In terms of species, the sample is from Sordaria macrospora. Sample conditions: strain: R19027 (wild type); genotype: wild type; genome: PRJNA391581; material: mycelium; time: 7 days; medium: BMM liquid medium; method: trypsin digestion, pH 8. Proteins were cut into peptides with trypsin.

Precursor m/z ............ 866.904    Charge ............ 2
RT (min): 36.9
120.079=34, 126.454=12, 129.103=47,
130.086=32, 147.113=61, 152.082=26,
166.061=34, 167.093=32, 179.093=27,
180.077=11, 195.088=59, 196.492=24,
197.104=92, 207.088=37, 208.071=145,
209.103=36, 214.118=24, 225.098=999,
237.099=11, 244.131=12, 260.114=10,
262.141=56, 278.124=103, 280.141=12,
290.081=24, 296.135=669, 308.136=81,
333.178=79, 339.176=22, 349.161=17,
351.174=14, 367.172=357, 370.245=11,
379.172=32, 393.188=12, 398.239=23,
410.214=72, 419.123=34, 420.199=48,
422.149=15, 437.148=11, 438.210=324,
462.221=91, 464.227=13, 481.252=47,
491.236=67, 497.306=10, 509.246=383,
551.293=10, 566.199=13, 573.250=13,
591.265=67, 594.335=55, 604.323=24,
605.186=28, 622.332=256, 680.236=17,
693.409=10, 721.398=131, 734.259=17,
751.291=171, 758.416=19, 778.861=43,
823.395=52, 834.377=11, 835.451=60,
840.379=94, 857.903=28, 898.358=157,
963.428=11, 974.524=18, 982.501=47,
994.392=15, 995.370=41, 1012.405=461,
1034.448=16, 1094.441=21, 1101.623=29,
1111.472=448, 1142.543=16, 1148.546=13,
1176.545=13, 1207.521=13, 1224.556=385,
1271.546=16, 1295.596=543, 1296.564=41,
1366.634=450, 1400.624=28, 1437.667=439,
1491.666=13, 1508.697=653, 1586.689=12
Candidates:
#1 SHAAAALVNFC[+57.0215]EEADK	99%
Modified residues: carbamidomethylation on C11
Chemical formula: C73H113N21O26S
Monoisotopic mass: 1731.7886 Da
Explained intensity: 90%
Cleavages seen: 15 of 15
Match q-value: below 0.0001
Source protein: Importin N-terminal domain-containing protein (SMACR_03526, A0A8S9A677)
Location: 472-487
Organism: Sordaria macrospora
Order not shown by the fragments: none
Matched peaks: y1 147.113, y2 262.141, y3 333.178, y4 462.221, y5 591.265, y6 751.291, y7 898.358, y8 1012.405, y9 1111.472, y10 1224.556, y11 1295.596, y12 1366.634, y13 1437.667, y14 1508.697, y15(2+) 823.395, b2 225.098, b3 296.135, b4 367.172, b5 438.210, b6 509.246, b7 622.332, b8 721.398, b9 835.451, b10 982.501, b11 1142.543, b13 1400.624, b15 1586.689, y1-H2O 129.103, y1-NH3 130.086, y2-H2O 244.131, y5-H2O 573.250, y6-NH3 734.259, y8-H2O 994.392, y8-NH3 995.370, y9-NH3 1094.441, y10-NH3 1207.521, y14-NH3 1491.666, b2-H2O 207.088, b3-H2O 278.124, b4-H2O 349.161, b5-H2O 420.199, b6-H2O 491.236, b7-H2O 604.323, a2 197.104, a4 339.176, a5 410.214, a6 481.252, a7 594.335, a8 693.409, precursor-H2O(2+) 857.903, HA internal 209.103, VN internal 214.118, HAA internal 280.141, C[+57.0215]E internal 290.081, ALVN internal 398.239, C[+57.0215]EE internal 419.123, NFC[+57.0215] internal 422.149, FC[+57.0215]E internal 437.148, imm(F) 120.079